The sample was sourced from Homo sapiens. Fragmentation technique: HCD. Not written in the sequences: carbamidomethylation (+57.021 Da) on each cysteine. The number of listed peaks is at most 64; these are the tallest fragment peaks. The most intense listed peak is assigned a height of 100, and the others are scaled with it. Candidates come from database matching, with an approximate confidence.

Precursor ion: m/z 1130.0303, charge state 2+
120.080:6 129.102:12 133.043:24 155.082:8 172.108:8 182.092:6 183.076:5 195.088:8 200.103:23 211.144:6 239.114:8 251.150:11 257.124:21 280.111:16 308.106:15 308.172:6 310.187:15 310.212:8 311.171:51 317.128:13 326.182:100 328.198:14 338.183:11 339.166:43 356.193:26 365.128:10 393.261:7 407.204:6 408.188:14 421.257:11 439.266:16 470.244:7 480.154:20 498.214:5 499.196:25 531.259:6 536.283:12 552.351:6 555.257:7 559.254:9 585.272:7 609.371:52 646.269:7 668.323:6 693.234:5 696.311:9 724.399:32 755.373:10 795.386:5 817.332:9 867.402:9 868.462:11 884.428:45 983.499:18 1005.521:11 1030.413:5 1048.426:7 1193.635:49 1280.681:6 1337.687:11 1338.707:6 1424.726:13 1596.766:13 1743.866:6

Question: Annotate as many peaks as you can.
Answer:
- Imm-F, 120.08
- Imm-C(cam), 133.04
- a2, 172.11
- b2-H2O, 182.09
- b2-NH3, 183.08
- int. HG, 195.09
- b2, 200.10
- int. PL, 211.14
- b3-H2O, 239.11
- int. IH, 251.15
- b3, 257.12
- int. CF-CO, 280.11
- int. CF, 308.11
- y3-H2O, 308.17
- int. PLV, 310.21
- int. GVC, 317.13
- y3, 326.18
- a4, 328.20
- b4-H2O, 338.18
- b4-NH3, 339.17
- b4, 356.19
- int. CFG, 365.13
- y4-H2O, 421.26
- y4, 439.27
- int. PLVC, 470.24
- int. CFGD, 480.15
- b5-H2O, 498.21
- b5-NH3, 499.20
- y5, 552.35
- int. PLVCN(deam), 585.27
- y6, 609.37
- b6-NH3, 646.27
- y7, 724.40
- b8-H2O, 817.33
- y8-NH3, 867.40
- y8, 884.43
- y9, 983.50
- y11, 1193.64
- y13, 1337.69
- y14, 1424.73
- y16, 1596.77

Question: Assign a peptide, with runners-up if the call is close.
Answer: QAGVCFGDSGSPLVCN(deam)GLIHGI - 99%

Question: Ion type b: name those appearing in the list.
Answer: b2, b3 and b4.

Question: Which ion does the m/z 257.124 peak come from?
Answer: The identity of the m/z 257.124 peak is b3: the first 3 residues (QAG), charge 1+.